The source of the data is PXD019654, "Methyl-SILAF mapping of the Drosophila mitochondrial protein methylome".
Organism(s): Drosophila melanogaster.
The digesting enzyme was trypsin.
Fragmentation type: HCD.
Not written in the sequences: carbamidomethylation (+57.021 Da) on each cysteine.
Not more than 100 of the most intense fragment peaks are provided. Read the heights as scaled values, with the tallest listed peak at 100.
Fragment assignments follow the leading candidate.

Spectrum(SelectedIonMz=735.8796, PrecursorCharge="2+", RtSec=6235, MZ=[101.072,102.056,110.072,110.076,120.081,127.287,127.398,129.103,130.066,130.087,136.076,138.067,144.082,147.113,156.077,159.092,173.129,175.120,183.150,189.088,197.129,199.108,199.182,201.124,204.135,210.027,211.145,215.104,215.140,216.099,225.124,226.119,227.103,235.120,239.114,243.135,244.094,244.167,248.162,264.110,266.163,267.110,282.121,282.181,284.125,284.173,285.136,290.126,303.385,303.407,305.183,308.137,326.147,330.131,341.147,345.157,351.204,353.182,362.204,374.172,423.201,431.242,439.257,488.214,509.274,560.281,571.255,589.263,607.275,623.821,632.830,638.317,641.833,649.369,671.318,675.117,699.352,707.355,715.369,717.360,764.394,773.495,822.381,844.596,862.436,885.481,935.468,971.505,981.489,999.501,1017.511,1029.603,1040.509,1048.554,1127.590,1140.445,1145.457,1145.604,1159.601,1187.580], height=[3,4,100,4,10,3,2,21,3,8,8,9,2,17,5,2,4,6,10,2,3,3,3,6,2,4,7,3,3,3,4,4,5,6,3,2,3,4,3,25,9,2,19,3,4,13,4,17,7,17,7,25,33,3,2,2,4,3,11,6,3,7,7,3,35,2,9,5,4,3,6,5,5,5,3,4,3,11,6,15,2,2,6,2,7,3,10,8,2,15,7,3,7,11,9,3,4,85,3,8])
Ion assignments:
* 147.113 = y1
* 284.173 = y2
* 431.242 = y3
* 560.281 = y4
* 707.355 = y5
* 822.381 = y6
* 935.468 = y7
* 1048.554 = y8
* 1145.604 = y9
* 641.833 = y10^2+
* 189.088 = b2
* 326.147 = b3
* 423.201 = b4
* 649.369 = b6
* 764.394 = b7
* 1040.509 = b9
* 1187.580 = b10
* 129.103 = y1-18
* 130.087 = y1-17
* 266.163 = y2-18
* 1127.590 = y9-18
* 632.830 = y10-18^2+
* 308.137 = b3-18
* 183.150 = internal PL-28
* 211.145 = internal PL
* 235.120 = internal HP
* 239.114 = internal TH
* 285.136 = internal FH
* 439.257 = internal PLLD
* 715.369 = internal PLLDFE
* 102.056 = imm(E)
* 110.072 = imm(H)
* 120.081 = imm(F)
Peptide call: STHPLLDFEFHK
Match confidence: very strong, 99%
Theoretical neutral mass: 1469.7303 Da; Precursor mass error: +9.7 ppm; Cleavages seen: 10 of 11; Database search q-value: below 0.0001; Protein's organism: Drosophila melanogaster